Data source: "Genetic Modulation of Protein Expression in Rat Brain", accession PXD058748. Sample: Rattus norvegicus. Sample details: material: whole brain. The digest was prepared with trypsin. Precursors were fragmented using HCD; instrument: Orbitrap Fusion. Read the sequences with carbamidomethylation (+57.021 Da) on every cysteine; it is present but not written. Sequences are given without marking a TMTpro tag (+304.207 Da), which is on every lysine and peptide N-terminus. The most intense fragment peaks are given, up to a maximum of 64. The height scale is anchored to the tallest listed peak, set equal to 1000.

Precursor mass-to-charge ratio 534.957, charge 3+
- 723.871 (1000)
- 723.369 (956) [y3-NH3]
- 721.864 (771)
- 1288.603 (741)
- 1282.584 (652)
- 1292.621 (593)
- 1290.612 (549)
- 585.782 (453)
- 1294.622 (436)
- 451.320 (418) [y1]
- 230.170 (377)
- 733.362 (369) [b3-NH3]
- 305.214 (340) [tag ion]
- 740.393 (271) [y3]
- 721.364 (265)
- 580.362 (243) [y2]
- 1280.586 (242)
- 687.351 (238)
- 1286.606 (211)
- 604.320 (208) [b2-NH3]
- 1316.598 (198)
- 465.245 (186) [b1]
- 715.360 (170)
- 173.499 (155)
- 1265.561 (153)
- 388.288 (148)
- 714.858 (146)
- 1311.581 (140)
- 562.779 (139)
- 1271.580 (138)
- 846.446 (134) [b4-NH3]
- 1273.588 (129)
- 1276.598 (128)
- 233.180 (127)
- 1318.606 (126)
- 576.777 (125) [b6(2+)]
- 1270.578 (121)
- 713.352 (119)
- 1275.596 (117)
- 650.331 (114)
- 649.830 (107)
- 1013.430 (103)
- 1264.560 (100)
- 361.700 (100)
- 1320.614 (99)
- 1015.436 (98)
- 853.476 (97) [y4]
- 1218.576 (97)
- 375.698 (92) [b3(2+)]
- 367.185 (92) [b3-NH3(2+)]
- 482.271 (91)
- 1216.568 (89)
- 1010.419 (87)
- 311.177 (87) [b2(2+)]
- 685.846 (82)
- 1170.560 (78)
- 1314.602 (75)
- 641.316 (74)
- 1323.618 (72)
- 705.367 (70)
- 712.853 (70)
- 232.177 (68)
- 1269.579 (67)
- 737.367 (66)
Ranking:
1. CRELCEK, 0.99
PTMs: only the fixed ones
Elemental formula: C54[13C]14H117N15[15N]4O20S2
Calculated monoisotopic mass: 1601.8515 Da
Explained intensity: 25%
Observed mass: 1601.849 Da
Order not shown by the fragments: none